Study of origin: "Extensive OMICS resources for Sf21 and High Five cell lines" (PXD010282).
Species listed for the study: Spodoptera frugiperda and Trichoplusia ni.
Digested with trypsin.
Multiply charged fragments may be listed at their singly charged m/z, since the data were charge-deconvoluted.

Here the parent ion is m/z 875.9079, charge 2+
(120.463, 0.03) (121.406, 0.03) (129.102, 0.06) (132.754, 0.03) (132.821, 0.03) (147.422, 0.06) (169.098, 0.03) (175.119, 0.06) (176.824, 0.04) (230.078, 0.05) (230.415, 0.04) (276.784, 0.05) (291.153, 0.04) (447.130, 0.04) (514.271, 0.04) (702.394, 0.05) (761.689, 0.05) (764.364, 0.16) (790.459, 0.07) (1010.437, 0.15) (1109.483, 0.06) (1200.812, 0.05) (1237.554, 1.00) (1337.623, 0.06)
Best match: GKDNVGAVMDSMELER 90%
PTMs: none; Formula: C70H119N21O27S2; Monoisotopic mass: 1749.8026 Da; Matched intensity: 68%; Cleavages seen: 5 of 15; Residues the ladder does not order: G1-V5, G6-A7, M9-D10, S11-E15
Fragment assignments: 175.119 y1; 764.364 y6; 1010.437 y8; 1109.483 y9; 1237.554 y11; 514.271 b5; 169.098 b2-NH3; 230.078 int DN